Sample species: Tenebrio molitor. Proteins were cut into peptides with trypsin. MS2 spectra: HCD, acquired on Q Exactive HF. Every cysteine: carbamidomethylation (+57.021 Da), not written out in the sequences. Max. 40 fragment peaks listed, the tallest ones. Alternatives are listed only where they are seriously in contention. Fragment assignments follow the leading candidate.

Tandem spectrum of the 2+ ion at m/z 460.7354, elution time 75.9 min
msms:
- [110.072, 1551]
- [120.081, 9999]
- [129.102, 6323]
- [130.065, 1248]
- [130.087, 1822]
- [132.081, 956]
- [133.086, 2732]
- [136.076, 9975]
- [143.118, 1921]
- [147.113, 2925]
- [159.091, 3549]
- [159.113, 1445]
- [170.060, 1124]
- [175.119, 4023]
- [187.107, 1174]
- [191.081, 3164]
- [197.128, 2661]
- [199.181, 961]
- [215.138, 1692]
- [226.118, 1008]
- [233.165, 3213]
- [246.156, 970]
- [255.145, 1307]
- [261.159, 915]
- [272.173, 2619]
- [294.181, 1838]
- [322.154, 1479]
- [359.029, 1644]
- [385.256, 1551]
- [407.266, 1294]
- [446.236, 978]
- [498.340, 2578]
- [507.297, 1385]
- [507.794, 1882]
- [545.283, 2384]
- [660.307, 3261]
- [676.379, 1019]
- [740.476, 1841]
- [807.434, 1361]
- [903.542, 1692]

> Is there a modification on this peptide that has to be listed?
The answer is no.

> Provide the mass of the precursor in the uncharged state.
919.456 Da, which is the difference m/z − 1.00728 multiplied by 2.

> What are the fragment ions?
y1 +R 175.119, y2 +P 272.173, y4 +WS 545.283, y5 +D 660.307, b2 +FL 261.159, y2-NH3 255.145, a2 233.165, imm. F 120.081, imm. W 159.091

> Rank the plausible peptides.
FLDWSPR
Posterior probability: 90%

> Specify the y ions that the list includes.
y1, y2, y4 and y5.

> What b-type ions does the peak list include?
b2.

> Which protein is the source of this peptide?
HTH OST-type domain-containing protein (GEV33_007439, A0A8J6HJ83), residues 702 to 708.